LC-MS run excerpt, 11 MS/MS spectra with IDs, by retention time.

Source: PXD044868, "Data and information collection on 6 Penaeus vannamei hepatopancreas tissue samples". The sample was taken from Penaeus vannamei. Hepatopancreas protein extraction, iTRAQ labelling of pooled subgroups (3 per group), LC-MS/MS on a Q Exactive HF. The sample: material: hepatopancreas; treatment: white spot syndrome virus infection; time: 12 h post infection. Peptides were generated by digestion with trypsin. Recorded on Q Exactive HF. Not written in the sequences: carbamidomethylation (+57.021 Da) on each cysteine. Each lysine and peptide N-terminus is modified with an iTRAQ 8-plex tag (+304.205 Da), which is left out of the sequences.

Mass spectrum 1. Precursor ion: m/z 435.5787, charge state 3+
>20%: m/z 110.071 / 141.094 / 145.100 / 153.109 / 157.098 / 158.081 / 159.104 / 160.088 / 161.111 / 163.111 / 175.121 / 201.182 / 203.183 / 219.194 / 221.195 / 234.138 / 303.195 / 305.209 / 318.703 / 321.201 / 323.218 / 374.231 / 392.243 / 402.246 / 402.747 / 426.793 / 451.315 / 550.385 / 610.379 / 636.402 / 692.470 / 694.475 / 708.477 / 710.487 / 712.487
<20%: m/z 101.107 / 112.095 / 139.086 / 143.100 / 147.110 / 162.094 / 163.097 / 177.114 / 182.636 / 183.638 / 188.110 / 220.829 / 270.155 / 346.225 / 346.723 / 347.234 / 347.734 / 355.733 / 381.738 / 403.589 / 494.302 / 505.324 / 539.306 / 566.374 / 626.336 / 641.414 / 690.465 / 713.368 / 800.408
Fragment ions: 175.121 (y1); 402.246 (y3); 539.306 (y4); 270.155 (y4(2+)); 626.336 (y5); 713.368 (y6); 800.408 (y7); 392.243 (b1); 505.324 (b2); 110.071 (immonium H)
Best match: SLSSSHQVR
Confidence: 90%
Could also be: none
Matched intensity: 13%

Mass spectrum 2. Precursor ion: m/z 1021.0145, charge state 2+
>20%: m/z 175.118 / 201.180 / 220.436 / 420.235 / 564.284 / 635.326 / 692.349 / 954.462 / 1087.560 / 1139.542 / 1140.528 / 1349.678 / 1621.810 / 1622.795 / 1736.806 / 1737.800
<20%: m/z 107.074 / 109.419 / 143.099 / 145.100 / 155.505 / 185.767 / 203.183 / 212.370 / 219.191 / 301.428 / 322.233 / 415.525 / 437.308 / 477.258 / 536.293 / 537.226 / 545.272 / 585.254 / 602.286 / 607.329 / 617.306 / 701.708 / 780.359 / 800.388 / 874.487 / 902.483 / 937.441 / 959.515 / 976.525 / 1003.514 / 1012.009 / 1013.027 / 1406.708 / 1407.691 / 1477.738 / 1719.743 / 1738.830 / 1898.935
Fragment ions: 175.118 (y1); 545.272 (y5); 602.286 (y6); 800.388 (y8); 954.462 (y10); 1139.542 (y12); 1349.678 (y14); 1406.708 (y15); 1477.738 (y16); 1621.810 (y18); 420.235 (b1); 477.258 (b2); 564.284 (b3); 635.326 (b4); 692.349 (b5); 902.483 (b7); 959.515 (b8); 1087.560 (b9); 585.254 (y6-NH3); 937.441 (y10-NH3); 536.293 (a3); 607.329 (a4); 874.487 (a7); 1012.009 (p-H2O(2+))
Best match: DGSAGPIGQPGPTGPSGER
Confidence: 99%
Could also be: none
Matched intensity: 62%

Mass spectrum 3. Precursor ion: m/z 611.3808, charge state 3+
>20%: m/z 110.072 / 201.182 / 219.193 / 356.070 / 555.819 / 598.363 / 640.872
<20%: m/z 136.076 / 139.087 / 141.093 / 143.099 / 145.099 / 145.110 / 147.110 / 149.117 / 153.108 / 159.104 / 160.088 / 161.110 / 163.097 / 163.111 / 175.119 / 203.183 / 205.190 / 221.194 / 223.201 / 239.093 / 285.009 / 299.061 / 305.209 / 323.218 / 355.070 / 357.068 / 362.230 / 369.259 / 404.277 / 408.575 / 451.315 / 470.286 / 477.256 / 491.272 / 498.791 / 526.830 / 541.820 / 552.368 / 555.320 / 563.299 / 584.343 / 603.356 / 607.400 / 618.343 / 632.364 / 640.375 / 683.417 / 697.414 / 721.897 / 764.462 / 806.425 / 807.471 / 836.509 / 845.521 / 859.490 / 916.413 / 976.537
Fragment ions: 451.315 (y1); 552.368 (y2); 369.259 (b1(2+)); 526.830 (b4(2+)); 584.343 (b5(2+)); 305.209 (tag ion)
Best match: KTVDDLTK
Confidence: 90%
Could also be: none
Matched intensity: 8%

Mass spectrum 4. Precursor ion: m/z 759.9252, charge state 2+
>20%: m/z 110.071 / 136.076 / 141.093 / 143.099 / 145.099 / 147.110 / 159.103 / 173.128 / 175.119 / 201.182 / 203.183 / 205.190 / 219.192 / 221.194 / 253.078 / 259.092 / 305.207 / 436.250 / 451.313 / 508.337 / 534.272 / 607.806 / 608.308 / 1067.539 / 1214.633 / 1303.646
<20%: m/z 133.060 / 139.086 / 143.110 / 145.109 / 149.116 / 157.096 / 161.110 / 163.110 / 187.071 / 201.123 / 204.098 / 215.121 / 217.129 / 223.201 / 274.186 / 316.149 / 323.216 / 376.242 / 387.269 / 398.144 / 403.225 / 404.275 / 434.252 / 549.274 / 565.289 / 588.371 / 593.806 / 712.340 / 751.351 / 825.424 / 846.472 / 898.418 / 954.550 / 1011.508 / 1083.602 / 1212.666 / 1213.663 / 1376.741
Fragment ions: 451.313 (y1); 508.337 (y2); 954.550 (y6); 1083.602 (y7); 436.250 (b1); 565.289 (b2); 751.351 (b4); 898.418 (b5); 1011.508 (b6); 376.242 (y4-NH3(2+))
Best match: MEGEFIGK
Confidence: 90%
Could also be: none
Matched intensity: 13%

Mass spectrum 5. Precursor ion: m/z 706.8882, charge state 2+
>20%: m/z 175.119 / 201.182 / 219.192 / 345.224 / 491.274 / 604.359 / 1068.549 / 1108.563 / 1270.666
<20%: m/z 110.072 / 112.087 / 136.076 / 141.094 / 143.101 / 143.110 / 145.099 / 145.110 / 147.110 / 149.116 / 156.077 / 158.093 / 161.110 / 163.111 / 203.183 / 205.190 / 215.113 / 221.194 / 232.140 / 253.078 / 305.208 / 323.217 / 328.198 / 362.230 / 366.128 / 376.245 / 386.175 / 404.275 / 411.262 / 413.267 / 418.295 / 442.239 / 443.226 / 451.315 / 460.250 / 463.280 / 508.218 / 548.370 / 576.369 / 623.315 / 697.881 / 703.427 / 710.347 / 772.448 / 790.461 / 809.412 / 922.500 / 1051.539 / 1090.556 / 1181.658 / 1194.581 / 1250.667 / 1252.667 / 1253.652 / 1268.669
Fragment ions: 175.119 (y1); 232.140 (y2); 345.224 (y3); 460.250 (y4); 623.315 (y5); 710.347 (y6); 809.412 (y7); 922.500 (y8); 1051.539 (y9); 362.230 (b1); 491.274 (b2); 604.359 (b3); 703.427 (b4); 790.461 (b5); 1068.549 (b7); 158.093 (y1-NH3); 215.113 (y2-NH3); 328.198 (y3-NH3); 442.239 (y4-H2O); 443.226 (y4-NH3); 772.448 (b5-H2O); 463.280 (a2); 576.369 (a3); 697.881 (p-H2O(2+)); 366.128 (int SYD); 112.087 (immonium R-NH3); 136.076 (immonium Y)
Best match: GELVSYDIGR
Confidence: 99%
Could also be: none
Matched intensity: 53%

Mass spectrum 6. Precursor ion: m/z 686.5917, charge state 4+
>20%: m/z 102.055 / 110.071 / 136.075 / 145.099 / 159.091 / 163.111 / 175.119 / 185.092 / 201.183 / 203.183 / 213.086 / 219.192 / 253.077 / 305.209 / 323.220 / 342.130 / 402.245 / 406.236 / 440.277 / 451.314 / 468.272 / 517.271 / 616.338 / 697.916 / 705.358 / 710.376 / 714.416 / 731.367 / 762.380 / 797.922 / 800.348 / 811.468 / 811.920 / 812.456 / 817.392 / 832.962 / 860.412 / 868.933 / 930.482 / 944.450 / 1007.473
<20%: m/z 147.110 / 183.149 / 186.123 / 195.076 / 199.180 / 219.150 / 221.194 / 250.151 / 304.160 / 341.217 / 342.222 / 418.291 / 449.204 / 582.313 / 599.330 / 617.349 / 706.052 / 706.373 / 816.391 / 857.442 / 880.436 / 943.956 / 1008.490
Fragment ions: 175.119 (y1); 402.245 (y4); 517.271 (y5); 616.338 (y6); 731.367 (y7); 860.412 (y8); 1007.473 (y9); 943.956 (y17(2+)); 468.272 (b1); 582.313 (b3); 710.376 (b4); 857.442 (b5); 705.358 (b10(2+)); 762.380 (b11(2+)); 811.920 (b12(2+)); 868.933 (b13(2+)); 1008.490 (y18-H2O(2+)); 440.277 (a1); 185.092 (int PS); 213.086 (int PD); 102.055 (immonium E); 136.075 (immonium Y); 944.450 (y17(2+)+i)
Best match: YGGQFPSRPDNVNFEDVDGVAR
Confidence: 99%
Could also be: none
Matched intensity: 49%

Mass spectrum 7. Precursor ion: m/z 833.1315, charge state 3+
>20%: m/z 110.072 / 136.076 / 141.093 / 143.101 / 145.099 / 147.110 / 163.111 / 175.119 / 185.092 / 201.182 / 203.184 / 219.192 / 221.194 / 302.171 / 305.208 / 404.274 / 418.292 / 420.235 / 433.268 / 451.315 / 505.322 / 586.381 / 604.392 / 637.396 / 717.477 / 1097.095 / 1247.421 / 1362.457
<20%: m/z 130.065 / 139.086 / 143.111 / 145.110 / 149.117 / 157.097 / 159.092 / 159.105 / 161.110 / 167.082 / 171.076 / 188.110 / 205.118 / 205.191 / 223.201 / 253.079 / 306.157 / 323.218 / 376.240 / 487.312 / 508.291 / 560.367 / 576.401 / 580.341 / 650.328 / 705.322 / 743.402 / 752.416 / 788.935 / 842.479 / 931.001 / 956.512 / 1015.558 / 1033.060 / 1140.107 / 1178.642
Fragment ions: 451.315 (y1); 637.396 (y2); 752.416 (y3); 1033.060 (y11(2+)); 433.268 (b1); 580.341 (b2); 743.402 (b3); 842.479 (b4); 956.512 (b5); 931.001 (b10(2+)); 136.076 (immonium Y); 159.092 (immonium W)
Best match: QFYVNVEKEDWK
Confidence: 90%
Could also be: none
Matched intensity: 15%

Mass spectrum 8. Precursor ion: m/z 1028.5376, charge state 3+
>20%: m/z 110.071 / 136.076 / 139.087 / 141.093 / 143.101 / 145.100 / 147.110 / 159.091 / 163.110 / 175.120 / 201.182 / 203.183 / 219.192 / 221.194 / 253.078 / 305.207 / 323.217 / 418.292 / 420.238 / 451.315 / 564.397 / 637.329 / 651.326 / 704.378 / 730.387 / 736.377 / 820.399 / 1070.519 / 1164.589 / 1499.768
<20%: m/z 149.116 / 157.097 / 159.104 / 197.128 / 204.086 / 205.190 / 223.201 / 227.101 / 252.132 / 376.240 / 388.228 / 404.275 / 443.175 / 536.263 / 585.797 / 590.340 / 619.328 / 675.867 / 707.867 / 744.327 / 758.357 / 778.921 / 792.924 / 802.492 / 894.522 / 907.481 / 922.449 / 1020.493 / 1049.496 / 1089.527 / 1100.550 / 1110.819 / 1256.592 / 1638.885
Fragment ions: 451.315 (y1); 564.397 (y2); 894.522 (y5); 637.329 (y8(2+)); 1499.768 (y10); 418.292 (b1); 907.481 (b5); 1164.589 (b7); 651.326 (b8(2+)); 707.867 (b9(2+)); 736.377 (b10(2+)); 792.924 (b11(2+)); 443.175 (int PETD); 110.071 (immonium H); 136.076 (immonium Y)
Best match: LM[Oxidation]NLDQEHLGIPETDYACVIK
Confidence: 99%
Could also be: none
Matched intensity: 35%

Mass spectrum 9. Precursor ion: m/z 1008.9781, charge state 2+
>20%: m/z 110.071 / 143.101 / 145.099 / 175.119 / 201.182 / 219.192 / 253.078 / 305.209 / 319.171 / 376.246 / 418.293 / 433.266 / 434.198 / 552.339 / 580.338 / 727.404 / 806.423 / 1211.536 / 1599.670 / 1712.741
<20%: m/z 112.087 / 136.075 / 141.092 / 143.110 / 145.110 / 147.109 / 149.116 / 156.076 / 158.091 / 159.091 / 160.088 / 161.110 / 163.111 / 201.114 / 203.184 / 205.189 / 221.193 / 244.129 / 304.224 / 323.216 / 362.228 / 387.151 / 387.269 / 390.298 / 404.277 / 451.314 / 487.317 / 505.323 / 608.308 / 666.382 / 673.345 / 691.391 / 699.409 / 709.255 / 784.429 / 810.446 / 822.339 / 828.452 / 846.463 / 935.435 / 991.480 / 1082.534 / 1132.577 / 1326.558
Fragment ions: 175.119 (y1); 319.171 (y3); 434.198 (y4); 709.255 (y6); 822.339 (y7); 935.435 (y8); 1211.536 (y10); 1326.558 (y11); 1599.670 (y14); 418.293 (b1); 505.323 (b2); 691.391 (b4); 806.423 (b5); 1082.534 (b7); 158.091 (y1-NH3); 487.317 (b2-H2O); 390.298 (a1); 112.087 (immonium R-NH3)
Best match: LSADDFELLCDDGSR
Confidence: 99%
Could also be: none
Matched intensity: 37%

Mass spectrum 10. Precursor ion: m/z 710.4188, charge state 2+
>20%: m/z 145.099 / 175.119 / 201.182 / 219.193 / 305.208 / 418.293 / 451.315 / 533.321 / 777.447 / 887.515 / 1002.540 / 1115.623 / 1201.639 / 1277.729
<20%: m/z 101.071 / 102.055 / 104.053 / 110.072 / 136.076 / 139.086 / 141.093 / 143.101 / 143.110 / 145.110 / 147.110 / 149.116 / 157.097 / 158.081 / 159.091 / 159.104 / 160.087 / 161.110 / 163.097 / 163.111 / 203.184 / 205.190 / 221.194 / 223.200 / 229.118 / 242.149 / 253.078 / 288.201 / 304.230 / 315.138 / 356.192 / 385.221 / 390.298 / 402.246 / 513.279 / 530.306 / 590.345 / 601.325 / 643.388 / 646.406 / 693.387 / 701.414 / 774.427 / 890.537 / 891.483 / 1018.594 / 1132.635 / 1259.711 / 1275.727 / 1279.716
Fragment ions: 175.119 (y1); 288.201 (y2); 402.246 (y3); 530.306 (y4); 643.388 (y5); 774.427 (y6); 887.515 (y7); 1002.540 (y8); 418.293 (b1); 533.321 (b2); 646.406 (b3); 777.447 (b4); 890.537 (b5); 1018.594 (b6); 1132.635 (b7); 385.221 (y3-NH3); 513.279 (y4-NH3); 390.298 (a1); 701.414 (p-H2O(2+)); 229.118 (int DL); 242.149 (int IQ); 356.192 (int IQN); 101.071 (immonium Q); 104.053 (immonium M)
Best match: LDLMIQNLR
Confidence: 99%
Could also be: none
Matched intensity: 42%

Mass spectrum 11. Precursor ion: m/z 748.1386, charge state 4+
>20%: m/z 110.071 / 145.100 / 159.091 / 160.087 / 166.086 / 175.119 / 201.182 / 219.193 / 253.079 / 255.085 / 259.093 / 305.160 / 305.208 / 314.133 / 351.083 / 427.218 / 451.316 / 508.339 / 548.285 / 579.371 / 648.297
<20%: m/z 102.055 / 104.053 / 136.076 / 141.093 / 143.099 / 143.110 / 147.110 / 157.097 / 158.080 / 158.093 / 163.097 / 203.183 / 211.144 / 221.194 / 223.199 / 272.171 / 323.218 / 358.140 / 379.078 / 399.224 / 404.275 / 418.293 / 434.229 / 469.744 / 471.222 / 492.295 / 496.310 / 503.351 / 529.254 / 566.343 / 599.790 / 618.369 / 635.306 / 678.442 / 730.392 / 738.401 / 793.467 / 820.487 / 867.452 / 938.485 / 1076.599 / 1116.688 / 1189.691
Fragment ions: 451.316 (y1); 508.339 (y2); 579.371 (y3); 678.442 (y4); 738.401 (b5); 867.452 (b6); 938.485 (b7); 102.055 (immonium E); 104.053 (immonium M); 136.076 (immonium Y)
Best match: YGAAAEAMEAIELTAEEQEVAGK
Confidence: 90%
Could also be: none
Matched intensity: 15%